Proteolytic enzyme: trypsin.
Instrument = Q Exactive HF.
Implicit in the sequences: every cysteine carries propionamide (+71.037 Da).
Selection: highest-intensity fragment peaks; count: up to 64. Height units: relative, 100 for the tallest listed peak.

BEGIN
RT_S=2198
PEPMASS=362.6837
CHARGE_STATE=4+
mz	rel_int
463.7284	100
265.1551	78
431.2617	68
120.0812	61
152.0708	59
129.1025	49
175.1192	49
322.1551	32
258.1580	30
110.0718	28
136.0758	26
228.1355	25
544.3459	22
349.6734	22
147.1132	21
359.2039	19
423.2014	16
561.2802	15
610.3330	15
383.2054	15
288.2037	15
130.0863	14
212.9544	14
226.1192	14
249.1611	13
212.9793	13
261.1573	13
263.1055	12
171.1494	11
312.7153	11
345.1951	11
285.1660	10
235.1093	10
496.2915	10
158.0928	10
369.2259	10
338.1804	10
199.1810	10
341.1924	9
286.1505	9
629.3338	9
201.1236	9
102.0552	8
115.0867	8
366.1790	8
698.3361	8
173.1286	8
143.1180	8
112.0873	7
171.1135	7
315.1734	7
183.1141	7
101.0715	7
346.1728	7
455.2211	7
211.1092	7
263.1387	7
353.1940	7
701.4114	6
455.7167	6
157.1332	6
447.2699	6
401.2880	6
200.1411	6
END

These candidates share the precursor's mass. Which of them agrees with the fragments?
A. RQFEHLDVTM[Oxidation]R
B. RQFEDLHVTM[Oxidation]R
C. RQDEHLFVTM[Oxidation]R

A, namely RQFEHLDVTM[Oxidation]R. How many b and y ions does each candidate match? 8 for A, 6 for B and 5 for C.

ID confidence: 99%
Ions assigned:
175.1192,y_1
322.1551,y_2
423.2014,y_3
285.1660,b_2
561.2802,b_4
698.3361,b_5
349.6734,b_5++
463.7284,b_7++
158.0928,y_1-NH3
258.1580,y_2-CH4SO
359.2039,y_3-CH4SO
455.2211,b_7-NH3++
366.1790,internal-HLD
101.0715,Q immonium
102.0552,E immonium
110.0718,H immonium
112.0873,R-NH3 immonium
120.0812,F immonium